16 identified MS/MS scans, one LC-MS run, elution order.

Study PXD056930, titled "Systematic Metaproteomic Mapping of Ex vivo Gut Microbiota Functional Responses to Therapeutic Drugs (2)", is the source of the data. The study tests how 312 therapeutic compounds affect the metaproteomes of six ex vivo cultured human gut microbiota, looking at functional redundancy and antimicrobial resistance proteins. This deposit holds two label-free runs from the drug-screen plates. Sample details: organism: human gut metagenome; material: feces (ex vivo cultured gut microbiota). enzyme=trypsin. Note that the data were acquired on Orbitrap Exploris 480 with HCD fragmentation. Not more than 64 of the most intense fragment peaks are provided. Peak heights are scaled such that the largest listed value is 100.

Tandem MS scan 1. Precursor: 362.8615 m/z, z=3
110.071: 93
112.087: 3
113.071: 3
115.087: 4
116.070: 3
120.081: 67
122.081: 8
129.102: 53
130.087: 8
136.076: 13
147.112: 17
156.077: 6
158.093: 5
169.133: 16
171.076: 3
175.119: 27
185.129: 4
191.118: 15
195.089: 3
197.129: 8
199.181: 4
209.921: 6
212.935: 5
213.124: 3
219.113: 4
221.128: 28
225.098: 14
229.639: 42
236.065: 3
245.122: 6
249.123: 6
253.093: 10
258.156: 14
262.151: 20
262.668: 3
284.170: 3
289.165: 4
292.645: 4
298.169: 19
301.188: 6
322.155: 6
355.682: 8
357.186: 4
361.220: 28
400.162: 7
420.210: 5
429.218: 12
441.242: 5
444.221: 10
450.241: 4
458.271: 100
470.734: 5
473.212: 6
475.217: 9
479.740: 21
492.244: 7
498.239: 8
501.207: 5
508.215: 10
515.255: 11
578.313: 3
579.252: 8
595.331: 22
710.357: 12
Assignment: KTFDHPVSR
Match confidence: 0.99
Mods: none
Monoisotopic mass: 1085.5618 Da
Bond coverage: 8 of 8
Ions assigned:
175.119 → y1
262.151 → y2
361.220 → y3
458.271 → y4
229.639 → y4^2
595.331 → y5
298.169 → y5^2
710.357 → y6
355.682 → y6^2
429.218 → y7^2
479.740 → y8^2
492.244 → b4
158.093 → y1-NH3
245.122 → y2-NH3
441.242 → y4-NH3
221.128 → y4-NH3^2
289.165 → y5-H2O^2
420.210 → y7-H2O^2
470.734 → y8-H2O^2
213.124 → b2-NH3
475.217 → b4-NH3
357.186 → precursor-NH3^3
169.133 → int(PV-CO)
197.129 → int(PV)
225.098 → int(DH-CO)
249.123 → int(TF)
253.093 → int(DH)
400.162 → int(FDH)
501.207 → int(TFDH)
110.071 → immonium H
112.087 → immonium R-NH3
120.081 → immonium F

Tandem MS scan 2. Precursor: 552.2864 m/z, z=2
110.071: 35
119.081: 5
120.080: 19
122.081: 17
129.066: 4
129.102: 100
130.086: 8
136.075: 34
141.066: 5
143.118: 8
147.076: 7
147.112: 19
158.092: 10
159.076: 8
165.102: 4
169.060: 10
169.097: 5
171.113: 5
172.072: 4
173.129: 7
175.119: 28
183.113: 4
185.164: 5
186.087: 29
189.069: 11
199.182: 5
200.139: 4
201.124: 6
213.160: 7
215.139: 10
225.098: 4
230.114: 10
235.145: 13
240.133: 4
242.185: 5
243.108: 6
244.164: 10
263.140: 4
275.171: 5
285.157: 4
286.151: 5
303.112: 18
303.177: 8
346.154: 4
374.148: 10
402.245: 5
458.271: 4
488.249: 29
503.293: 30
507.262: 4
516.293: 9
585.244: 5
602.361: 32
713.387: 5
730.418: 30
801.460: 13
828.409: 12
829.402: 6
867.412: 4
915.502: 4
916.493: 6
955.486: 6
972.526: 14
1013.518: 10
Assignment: MGNAQVTVQR
Match confidence: 0.99
Mods: none
Monoisotopic mass: 1102.5553 Da
Bond coverage: 9 of 9
Ions assigned:
175.119 → y1
303.177 → y2
402.245 → y3
503.293 → y4
602.361 → y5
730.418 → y6
801.460 → y7
915.502 → y8
972.526 → y9
189.069 → b2
303.112 → b3
374.148 → b4
158.092 → y1-NH3
286.151 → y2-NH3
713.387 → y6-NH3
955.486 → y9-NH3
346.154 → a4
243.108 → int(GNA)

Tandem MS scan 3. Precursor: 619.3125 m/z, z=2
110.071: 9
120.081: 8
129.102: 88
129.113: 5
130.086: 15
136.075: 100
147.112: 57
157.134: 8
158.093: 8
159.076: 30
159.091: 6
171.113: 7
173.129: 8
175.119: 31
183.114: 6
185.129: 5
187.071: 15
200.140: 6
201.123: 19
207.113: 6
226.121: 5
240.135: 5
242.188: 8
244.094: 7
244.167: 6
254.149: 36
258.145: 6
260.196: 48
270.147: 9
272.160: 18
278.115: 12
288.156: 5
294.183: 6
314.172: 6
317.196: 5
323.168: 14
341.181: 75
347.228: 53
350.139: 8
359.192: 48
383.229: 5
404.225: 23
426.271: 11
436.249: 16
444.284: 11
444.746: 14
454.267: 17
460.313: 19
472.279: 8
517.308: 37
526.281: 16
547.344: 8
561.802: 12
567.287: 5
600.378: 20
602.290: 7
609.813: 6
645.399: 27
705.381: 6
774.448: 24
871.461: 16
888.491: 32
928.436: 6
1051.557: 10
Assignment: DAYNEKLSAAR
Match confidence: 0.99
Mods: none
Monoisotopic mass: 1236.6099 Da
Bond coverage: 9 of 10
Ions assigned:
175.119 → y1
317.196 → y3
404.225 → y4
517.308 → y5
645.399 → y6
774.448 → y7
888.491 → y8
444.746 → y8^2
1051.557 → y9
526.281 → y9^2
561.802 → y10^2
187.071 → b2
350.139 → b3
158.093 → y1-NH3
871.461 → y8-NH3
159.076 → a2
254.149 → int(LSA-H2O)
272.160 → int(LSA)
129.113 → immonium R
136.075 → immonium Y

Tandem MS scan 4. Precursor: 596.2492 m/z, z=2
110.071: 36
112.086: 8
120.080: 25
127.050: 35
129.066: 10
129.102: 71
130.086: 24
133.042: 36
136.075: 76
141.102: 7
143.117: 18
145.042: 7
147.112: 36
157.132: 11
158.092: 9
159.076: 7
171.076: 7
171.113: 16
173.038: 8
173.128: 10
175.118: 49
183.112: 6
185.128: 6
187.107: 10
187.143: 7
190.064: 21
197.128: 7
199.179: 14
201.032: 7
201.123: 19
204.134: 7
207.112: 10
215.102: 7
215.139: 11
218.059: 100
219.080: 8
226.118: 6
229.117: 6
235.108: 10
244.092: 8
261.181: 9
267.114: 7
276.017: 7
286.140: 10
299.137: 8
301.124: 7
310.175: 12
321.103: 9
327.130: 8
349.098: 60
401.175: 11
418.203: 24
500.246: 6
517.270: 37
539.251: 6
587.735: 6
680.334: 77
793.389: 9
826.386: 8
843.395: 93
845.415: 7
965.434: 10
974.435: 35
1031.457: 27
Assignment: C(cam)GMYYVNER
Match confidence: 0.99
Mods: carbamidomethylation on C1
Monoisotopic mass: 1190.4849 Da
Bond coverage: 7 of 8
Ions assigned:
175.118 → y1
418.203 → y3
517.270 → y4
680.334 → y5
843.395 → y6
974.435 → y7
1031.457 → y8
218.059 → b2
349.098 → b3
158.092 → y1-NH3
401.175 → y3-NH3
500.246 → y4-NH3
133.042 → a1
190.064 → a2
321.103 → a3
587.735 → precursor-NH3^2
244.092 → int(NE)
299.137 → int(YY-CO)
327.130 → int(YY)
112.086 → immonium R-NH3
136.075 → immonium Y

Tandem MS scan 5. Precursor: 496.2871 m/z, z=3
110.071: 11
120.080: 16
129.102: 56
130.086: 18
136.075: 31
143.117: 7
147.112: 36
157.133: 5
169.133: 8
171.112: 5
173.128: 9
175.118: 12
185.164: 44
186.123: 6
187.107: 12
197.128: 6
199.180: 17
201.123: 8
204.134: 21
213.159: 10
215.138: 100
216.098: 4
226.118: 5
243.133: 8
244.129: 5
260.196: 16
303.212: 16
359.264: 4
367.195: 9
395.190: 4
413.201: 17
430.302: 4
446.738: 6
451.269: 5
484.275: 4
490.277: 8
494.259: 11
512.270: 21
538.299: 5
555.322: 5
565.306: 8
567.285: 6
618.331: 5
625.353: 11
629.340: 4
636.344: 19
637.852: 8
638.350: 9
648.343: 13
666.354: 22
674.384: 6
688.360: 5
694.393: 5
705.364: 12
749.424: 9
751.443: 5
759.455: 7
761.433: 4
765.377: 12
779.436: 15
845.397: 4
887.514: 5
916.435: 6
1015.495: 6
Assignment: VLGSDKQTDIAVIK
Match confidence: 0.99
Mods: none
Monoisotopic mass: 1485.8403 Da
Bond coverage: 8 of 13
Ions assigned:
147.112 → y1
260.196 → y2
359.264 → y3
430.302 → y4
759.455 → y7
887.514 → y8
637.852 → y12^2
694.393 → y13^2
213.159 → b2
129.102 → y1-H2O
130.086 → y1-NH3
629.340 → y12-NH3^2
185.164 → a2
490.277 → precursor-H2O^3
638.350 → y12^2 iso1

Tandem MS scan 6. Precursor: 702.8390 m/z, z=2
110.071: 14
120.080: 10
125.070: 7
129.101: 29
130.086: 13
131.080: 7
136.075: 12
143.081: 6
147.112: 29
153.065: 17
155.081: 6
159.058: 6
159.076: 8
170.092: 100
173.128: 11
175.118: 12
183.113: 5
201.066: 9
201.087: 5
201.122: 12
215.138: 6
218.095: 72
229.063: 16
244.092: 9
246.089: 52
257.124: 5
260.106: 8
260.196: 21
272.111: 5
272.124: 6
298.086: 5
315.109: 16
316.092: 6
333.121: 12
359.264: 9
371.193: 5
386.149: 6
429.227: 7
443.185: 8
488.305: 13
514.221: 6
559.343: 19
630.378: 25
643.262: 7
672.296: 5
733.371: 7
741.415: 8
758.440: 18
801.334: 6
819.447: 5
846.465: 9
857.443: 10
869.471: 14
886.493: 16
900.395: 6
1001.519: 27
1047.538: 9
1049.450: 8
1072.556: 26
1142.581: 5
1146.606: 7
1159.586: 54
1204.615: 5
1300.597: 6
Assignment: NMSADQQAAEVLK
Match confidence: 0.99
Mods: none
Monoisotopic mass: 1403.6715 Da
Bond coverage: 11 of 12
Ions assigned:
147.112 → y1
260.196 → y2
359.264 → y3
488.305 → y4
559.343 → y5
630.378 → y6
758.440 → y7
886.493 → y8
1001.519 → y9
1072.556 → y10
1159.586 → y11
246.089 → b2
333.121 → b3
129.101 → y1-H2O
130.086 → y1-NH3
741.415 → y7-NH3
869.471 → y8-NH3
229.063 → b2-NH3
315.109 → b3-H2O
316.092 → b3-NH3
386.149 → b4-H2O
218.095 → a2
131.080 → int(SA-CO)
143.081 → int(AA)
159.076 → int(SA)
201.087 → int(AE)
244.092 → int(DQ)
257.124 → int(QQ)
272.124 → int(AAE)
371.193 → int(AAEV)
443.185 → int(ADQQ)

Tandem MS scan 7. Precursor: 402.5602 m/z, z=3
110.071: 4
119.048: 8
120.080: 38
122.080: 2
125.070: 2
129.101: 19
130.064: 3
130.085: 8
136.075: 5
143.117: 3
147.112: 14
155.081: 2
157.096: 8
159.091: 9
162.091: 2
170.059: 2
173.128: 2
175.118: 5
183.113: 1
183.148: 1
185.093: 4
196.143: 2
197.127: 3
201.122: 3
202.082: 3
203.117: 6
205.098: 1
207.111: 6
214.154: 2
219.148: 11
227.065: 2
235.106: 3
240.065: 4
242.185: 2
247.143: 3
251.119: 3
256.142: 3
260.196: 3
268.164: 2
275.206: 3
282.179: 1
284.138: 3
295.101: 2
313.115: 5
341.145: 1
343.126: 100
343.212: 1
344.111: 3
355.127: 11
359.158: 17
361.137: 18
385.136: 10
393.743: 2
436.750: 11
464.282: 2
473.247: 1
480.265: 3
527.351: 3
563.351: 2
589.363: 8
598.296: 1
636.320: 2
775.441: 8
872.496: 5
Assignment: VFSPWSNLKK
Match confidence: 0.99
Mods: none
Monoisotopic mass: 1204.6604 Da
Bond coverage: 6 of 9
Ions assigned:
147.112 → y1
275.206 → y2
589.363 → y5
775.441 → y6
872.496 → y7
436.750 → y7^2
480.265 → y8^2
247.143 → b2
129.101 → y1-H2O
130.085 → y1-NH3
219.148 → a2
598.296 → int(PWSNL)
120.080 → immonium F
159.091 → immonium W

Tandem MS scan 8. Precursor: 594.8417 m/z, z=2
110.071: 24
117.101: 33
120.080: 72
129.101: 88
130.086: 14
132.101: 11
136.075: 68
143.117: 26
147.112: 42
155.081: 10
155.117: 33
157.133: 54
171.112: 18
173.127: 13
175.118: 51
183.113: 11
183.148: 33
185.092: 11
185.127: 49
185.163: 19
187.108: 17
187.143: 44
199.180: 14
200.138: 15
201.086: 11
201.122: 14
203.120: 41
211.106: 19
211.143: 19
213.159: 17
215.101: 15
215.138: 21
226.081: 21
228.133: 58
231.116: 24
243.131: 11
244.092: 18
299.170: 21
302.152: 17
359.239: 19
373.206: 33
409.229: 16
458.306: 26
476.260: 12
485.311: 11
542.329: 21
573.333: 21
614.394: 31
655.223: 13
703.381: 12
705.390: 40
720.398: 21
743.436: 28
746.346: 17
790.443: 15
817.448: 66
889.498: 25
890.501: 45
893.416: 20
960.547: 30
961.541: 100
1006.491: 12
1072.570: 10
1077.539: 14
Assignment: VQAFEGVVIAR
Match confidence: 0.99
Mods: none
Monoisotopic mass: 1187.6663 Da
Bond coverage: 7 of 10
Ions assigned:
175.118 → y1
359.239 → y3
458.306 → y4
614.394 → y6
743.436 → y7
890.501 → y8
961.541 → y9
228.133 → b2
299.170 → b3
1072.570 → y10-NH3
211.106 → b2-NH3
200.138 → a2
120.080 → immonium F
Probably co-isolated: IALFC(cam)NVPEK/2 at m/z 595.82, with y1 147.112, b2 185.127, y3 373.206, y6 746.346, y7 893.416, y8 1006.491, y9 1077.539

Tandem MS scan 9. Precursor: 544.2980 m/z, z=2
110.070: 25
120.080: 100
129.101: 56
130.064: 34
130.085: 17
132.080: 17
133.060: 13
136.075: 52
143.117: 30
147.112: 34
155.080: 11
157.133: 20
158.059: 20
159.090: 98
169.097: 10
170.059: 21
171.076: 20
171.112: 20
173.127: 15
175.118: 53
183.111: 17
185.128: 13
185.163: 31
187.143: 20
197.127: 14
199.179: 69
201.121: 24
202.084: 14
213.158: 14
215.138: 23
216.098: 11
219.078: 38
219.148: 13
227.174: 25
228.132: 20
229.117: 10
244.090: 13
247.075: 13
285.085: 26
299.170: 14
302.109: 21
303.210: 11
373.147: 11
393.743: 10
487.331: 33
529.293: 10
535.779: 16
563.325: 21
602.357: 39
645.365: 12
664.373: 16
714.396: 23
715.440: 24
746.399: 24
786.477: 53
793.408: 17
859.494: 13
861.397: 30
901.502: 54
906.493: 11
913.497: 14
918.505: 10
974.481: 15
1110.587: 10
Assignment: WDALDALKR
Match confidence: 0.99
Mods: none
Monoisotopic mass: 1086.5822 Da
Bond coverage: 7 of 8
Ions assigned:
175.118 → y1
303.210 → y2
487.331 → y4
602.357 → y5
715.440 → y6
786.477 → y7
393.743 → y7^2
901.502 → y8
302.109 → b2
373.147 → b3
535.779 → precursor-NH3^2
159.090 → immonium W
Probably co-isolated: LNEYGFLETPYRK/3 at m/z 543.95, with y1 147.112, b2 228.132, y4 563.325, y5 664.373, y6 793.408, y7 906.493, y9 1110.587

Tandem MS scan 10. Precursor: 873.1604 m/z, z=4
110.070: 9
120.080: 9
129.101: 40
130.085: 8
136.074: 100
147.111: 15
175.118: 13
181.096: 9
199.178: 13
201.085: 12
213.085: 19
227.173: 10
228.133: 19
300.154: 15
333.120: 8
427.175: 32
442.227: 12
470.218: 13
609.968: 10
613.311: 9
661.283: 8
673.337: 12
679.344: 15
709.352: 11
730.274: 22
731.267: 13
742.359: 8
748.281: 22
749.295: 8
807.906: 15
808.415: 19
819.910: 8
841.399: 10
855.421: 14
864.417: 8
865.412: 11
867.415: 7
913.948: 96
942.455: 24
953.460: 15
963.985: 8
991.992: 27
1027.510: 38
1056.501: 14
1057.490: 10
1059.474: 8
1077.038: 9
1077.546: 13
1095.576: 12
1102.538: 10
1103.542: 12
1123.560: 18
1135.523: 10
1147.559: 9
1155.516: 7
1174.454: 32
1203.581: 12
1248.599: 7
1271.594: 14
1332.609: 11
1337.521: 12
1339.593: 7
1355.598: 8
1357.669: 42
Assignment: NAM(ox)ADGTAPDVDYVAGVPDSGLPHGIGYANESGKK
Match confidence: 0.90
Mods: oxidation on M3
Monoisotopic mass: 3488.6154 Da
Bond coverage: 13 of 34
Ions assigned:
147.111 → y1
953.460 → y9
1123.560 → y11
1357.669 → y13
679.344 → y13^2
807.906 → y16^2
865.412 → y17^2
913.948 → y18^2
991.992 → y20^2
1027.510 → y21^2
1077.038 → y22^2
333.120 → b3
748.281 → b8
1174.454 → b12
1337.521 → b13
129.101 → y1-H2O
130.085 → y1-NH3
730.274 → b8-H2O
731.267 → b8-NH3
213.085 → int(PD)
228.133 → int(VAG)
427.175 → int(PDVD)
470.218 → int(PDSGL)
110.070 → immonium H
136.074 → immonium Y
1077.546 → y22^2 iso1

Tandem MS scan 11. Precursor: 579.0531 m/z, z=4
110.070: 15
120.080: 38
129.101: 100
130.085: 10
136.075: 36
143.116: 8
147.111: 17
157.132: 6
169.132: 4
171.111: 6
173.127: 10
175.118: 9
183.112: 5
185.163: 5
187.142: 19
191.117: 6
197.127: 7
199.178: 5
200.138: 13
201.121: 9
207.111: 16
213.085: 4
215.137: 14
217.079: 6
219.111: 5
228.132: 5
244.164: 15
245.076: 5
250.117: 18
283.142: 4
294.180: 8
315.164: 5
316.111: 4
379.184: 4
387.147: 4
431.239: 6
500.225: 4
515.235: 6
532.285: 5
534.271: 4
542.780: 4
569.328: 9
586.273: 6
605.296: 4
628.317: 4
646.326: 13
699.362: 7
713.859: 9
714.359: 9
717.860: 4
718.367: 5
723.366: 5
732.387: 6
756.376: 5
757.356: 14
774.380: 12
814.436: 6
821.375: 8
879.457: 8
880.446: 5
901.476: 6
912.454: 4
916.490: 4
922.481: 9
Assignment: AKDEAALKQELNDLQNTHFK
Match confidence: 0.99
Mods: none
Monoisotopic mass: 2312.1761 Da
Bond coverage: 13 of 19
Ions assigned:
147.111 → y1
294.180 → y2
431.239 → y3
532.285 → y4
646.326 → y5
774.380 → y6
200.138 → b2
315.164 → b3
515.235 → b5
586.273 → b6
699.362 → b7
542.780 → b10^2
713.859 → b13^2
628.317 → b17^3
129.101 → y1-H2O
130.085 → y1-NH3
756.376 → y6-H2O
757.356 → y6-NH3
379.184 → y6-NH3^2
183.112 → b2-NH3
534.271 → b10-NH3^2
316.111 → int(DEA)
387.147 → int(DEAA)
500.225 → int(NTHF)
110.070 → immonium H
120.080 → immonium F
714.359 → b13^2 iso1

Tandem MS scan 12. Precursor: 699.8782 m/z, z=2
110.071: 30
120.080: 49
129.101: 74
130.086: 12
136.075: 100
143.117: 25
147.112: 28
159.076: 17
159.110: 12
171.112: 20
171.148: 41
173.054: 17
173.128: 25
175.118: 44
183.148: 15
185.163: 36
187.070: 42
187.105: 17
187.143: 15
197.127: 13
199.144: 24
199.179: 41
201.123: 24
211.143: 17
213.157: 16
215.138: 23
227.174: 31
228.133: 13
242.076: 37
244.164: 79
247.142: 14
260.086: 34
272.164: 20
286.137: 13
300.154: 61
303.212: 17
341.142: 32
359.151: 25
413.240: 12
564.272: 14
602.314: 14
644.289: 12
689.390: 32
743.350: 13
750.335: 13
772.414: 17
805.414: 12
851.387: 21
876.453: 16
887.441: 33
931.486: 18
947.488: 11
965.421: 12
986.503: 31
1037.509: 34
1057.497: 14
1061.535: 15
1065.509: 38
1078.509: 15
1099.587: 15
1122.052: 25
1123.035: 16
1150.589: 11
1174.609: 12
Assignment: GEIIVDGISVGDPK
Match confidence: 0.99
Mods: none
Monoisotopic mass: 1397.7402 Da
Bond coverage: 8 of 13
Ions assigned:
147.112 → y1
244.164 → y2
602.314 → y6
772.414 → y8
887.441 → y9
986.503 → y10
1099.587 → y11
187.070 → b2
300.154 → b3
413.240 → b4
129.101 → y1-H2O
130.086 → y1-NH3
159.076 → a2
286.137 → int(DGI)
359.151 → int(SVGD)

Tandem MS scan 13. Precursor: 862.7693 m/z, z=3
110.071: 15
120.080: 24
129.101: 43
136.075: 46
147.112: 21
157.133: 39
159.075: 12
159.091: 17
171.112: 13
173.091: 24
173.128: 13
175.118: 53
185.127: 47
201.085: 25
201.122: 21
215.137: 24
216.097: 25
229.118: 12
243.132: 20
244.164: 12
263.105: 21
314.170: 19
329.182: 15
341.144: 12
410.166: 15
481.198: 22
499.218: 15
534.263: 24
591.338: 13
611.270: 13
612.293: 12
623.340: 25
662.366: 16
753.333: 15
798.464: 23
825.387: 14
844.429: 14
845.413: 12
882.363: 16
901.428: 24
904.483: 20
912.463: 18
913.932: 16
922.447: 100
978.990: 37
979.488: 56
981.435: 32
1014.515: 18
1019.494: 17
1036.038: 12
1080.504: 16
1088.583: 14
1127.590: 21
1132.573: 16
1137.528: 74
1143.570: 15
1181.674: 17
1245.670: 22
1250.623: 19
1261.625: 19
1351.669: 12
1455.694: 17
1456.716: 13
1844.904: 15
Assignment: EATGSAILPYQGHEIDLEKPFDR
Match confidence: 0.90
Mods: none
Monoisotopic mass: 2585.2762 Da
Bond coverage: 10 of 22
Ions assigned:
175.118 → y1
534.263 → y4
662.366 → y5
904.483 → y7
1019.494 → y8
1261.625 → y10
1455.694 → y12
922.447 → y15^2
978.990 → y16^2
201.085 → b2
913.932 → y15-NH3^2
341.144 → b4-H2O
499.218 → b6-H2O
612.293 → b7-H2O
173.091 → a2
216.097 → int(GSA)
329.182 → int(GSAI)
110.071 → immonium H
120.080 → immonium F
136.075 → immonium Y
979.488 → y16^2 iso1
Probably co-isolated: GTDTTIGVVEGMQFDR/2 at m/z 863.41, with b2 159.075, y6 753.333, b9 844.429, y8 981.435, y9 1080.504, y10 1137.528

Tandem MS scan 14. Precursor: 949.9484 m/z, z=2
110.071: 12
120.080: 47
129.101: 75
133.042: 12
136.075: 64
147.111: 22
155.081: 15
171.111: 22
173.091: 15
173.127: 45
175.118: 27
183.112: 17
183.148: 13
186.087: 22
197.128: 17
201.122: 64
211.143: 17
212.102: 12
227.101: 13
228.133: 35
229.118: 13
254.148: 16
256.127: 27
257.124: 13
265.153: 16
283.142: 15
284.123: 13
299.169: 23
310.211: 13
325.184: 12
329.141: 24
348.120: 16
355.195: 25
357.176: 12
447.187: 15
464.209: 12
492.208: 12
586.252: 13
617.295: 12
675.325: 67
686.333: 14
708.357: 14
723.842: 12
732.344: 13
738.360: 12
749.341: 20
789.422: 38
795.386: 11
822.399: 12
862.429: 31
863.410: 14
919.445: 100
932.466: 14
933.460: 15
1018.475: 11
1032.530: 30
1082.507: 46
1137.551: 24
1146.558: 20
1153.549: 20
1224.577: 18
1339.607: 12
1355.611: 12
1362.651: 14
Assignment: VTMDLDAAYPFPADSSAK
Match confidence: 0.99
Mods: none
Monoisotopic mass: 1897.8768 Da
Bond coverage: 10 of 17
Ions assigned:
147.111 → y1
675.325 → y7
822.399 → y8
919.445 → y9
1082.507 → y10
1153.549 → y11
1224.577 → y12
1339.607 → y13
201.122 → b2
447.187 → b4
129.101 → y1-H2O
183.112 → b2-H2O
173.127 → a2
284.123 → int(PAD)
348.120 → int(TMD)
120.080 → immonium F
136.075 → immonium Y

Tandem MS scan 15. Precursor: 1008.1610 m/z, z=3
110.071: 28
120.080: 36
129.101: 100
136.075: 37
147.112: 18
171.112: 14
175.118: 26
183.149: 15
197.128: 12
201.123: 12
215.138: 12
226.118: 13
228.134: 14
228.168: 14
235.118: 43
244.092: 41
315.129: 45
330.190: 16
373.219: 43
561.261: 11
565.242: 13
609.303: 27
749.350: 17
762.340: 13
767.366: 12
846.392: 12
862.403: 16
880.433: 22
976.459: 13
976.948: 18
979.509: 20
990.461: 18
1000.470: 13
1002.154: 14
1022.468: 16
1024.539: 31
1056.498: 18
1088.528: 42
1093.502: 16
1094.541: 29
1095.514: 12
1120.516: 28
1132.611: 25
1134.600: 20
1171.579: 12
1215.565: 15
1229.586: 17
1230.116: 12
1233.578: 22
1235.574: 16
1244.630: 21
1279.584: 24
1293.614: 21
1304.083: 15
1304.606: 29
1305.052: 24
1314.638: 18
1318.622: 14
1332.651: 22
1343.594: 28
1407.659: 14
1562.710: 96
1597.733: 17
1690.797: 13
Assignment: HPIGC(cam)PSIEEIVKPGDTVAFIC(cam)NDPTR
Match confidence: 0.90
Mods: carbamidomethylation on C5 and carbamidomethylation on C22
Monoisotopic mass: 3021.4688 Da
Bond coverage: 13 of 26
Ions assigned:
175.118 → y1
373.219 → y3
1022.468 → y8
1093.502 → y9
1293.614 → y11
1562.710 → y14
1690.797 → y15
1229.586 → y22^2
235.118 → b2
565.242 → b5
749.350 → b7
862.403 → b8
1120.516 → b10
1233.578 → b11
1332.651 → b12
330.190 → b3-H2O
1215.565 → b11-H2O
1314.638 → b12-H2O
1002.154 → precursor-H2O^3
110.071 → immonium H
120.080 → immonium F

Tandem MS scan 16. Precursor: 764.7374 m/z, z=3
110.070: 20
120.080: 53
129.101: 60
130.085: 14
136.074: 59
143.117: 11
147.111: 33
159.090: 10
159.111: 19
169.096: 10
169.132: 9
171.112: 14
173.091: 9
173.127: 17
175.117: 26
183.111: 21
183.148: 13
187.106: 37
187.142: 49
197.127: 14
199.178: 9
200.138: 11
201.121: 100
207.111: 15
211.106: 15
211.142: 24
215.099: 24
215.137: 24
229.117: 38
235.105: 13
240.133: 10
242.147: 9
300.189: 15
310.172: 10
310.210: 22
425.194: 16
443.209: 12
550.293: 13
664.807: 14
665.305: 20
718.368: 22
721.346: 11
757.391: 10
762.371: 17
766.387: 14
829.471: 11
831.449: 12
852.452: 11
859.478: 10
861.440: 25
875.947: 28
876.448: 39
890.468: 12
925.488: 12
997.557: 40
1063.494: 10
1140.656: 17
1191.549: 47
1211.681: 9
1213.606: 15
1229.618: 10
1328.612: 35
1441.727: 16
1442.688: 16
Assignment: EVVDVPLVLHGASDVPDEFVR
Match confidence: 0.99
Mods: none
Monoisotopic mass: 2291.1798 Da
Bond coverage: 11 of 20
Ions assigned:
175.117 → y1
550.293 → y4
762.371 → y6
861.440 → y7
1063.494 → y9
1191.549 → y11
1328.612 → y12
664.807 → y12^2
721.346 → y13^2
875.947 → y16^2
925.488 → y17^2
229.117 → b2
443.209 → b4
211.106 → b2-H2O
310.172 → b3-H2O
425.194 → b4-H2O
1211.681 → b12-H2O
201.121 → a2
300.189 → a3
310.210 → int(VPL)
110.070 → immonium H
120.080 → immonium F
665.305 → y12^2 iso1
876.448 → y16^2 iso1